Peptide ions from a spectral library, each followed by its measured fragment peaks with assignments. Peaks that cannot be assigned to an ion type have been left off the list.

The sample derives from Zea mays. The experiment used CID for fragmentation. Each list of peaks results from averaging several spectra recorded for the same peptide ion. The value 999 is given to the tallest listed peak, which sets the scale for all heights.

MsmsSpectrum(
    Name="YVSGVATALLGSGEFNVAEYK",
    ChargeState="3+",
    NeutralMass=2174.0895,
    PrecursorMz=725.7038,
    MZ=[235.14,263.13,310.17,357.21,510.25,609.32,657.32,723.36,862.46,870.43,957.54,1056.49,1143.52,1200.54],
    intensity=[168,197,117,120,107,54,104,106,154,129,999,90,61,137],
    label=["a2","b2","y2","internal-ATAL","y4","y5","y12²⁺","y6","b9","y7","b10-H2O","y9","y10","y11"]
)
Est. probability: 99%

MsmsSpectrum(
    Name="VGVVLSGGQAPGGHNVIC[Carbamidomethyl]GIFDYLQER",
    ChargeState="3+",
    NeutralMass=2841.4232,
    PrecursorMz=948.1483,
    MZ=[256.16,327.23,355.23,369.24,432.21,440.32,468.31,527.35,537.33,545.29,555.34,612.36,650.80,669.38,708.36,715.37,771.91,797.44,823.38,851.93,863.08,868.48,936.98,942.13,942.47,970.45,987.97,1023.48,1087.51,1116.02,1140.55,1144.53,1188.05,1244.59,1294.13,1300.58],
    intensity=[268,228,446,296,98,314,781,113,250,98,468,266,124,140,232,311,355,376,202,152,187,698,249,163,333,380,716,346,123,263,177,718,999,608,121,157],
    label=["b3","a4","b4","internal-GVVL","y3","a5","b5","a6","b6-H2O","y4","b6","b7","y10²⁺","b8","y5","b16²⁺","b17²⁺","b9","y6","b18²⁺","y24³⁺","b10","b20²⁺","parent-H2O³⁺","parent-NH3³⁺","y7","y17²⁺","y18²⁺","y19²⁺","y20²⁺","y9","y21²⁺","y22²⁺","y23²⁺","y24²⁺","y10"]
)
Est. probability: 99%

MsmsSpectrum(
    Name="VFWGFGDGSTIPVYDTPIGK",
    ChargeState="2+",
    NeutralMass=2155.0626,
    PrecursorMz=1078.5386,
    MZ=[414.26,433.22,490.24,515.31,609.31,630.34,637.30,694.33,793.40,809.35,862.42,866.37,953.40,955.46,989.52,1036.44,1054.45,1069.52,1102.60,1149.52,1167.53,1203.65,1347.70,1519.74],
    intensity=[197,84,162,126,143,156,192,88,226,175,78,77,88,377,999,95,65,127,104,189,227,94,64,47],
    label=["y4","b3","b4","y5","a5","y6","b5","b6","y7","b7","y17²⁺","b8","b9","y18²⁺","y9","b10-H2O","b10","parent-H2O²⁺","y10","b11-H2O","b11","y11","y13","y15"]
)
Est. probability: 99%